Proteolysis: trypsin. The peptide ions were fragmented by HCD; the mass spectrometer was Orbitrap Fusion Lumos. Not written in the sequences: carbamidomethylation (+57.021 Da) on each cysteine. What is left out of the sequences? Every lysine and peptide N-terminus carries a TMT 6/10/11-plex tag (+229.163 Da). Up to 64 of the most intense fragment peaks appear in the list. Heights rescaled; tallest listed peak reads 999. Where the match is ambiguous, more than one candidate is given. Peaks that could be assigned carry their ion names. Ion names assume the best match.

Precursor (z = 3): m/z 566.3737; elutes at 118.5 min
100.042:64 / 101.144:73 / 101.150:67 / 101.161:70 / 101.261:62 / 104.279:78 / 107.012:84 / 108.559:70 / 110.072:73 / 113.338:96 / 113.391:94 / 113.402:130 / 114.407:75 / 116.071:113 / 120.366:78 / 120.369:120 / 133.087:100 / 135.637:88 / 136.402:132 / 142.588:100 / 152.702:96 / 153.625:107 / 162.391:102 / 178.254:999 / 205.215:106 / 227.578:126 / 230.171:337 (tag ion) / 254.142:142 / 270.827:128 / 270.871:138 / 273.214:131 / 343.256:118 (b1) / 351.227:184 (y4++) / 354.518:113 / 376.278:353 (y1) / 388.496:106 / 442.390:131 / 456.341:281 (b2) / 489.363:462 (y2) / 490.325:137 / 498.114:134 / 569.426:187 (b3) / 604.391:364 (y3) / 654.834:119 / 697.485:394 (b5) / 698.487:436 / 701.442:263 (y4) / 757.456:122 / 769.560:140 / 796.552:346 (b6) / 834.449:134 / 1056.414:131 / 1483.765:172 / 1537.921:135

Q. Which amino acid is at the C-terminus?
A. It is lysine (K).

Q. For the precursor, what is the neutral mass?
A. Taking the proton mass 1.00728 off the m/z and then multiplying by 3 gives 1696.099 Da.

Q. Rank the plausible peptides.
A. ILLAGVISPDLK
Reliability: confident

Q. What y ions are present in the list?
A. y1, y2, y3 and y4.

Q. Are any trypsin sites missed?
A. No missed sites.

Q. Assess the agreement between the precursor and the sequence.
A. The error is +5.2 ppm, given a calculated m/z of 566.3708.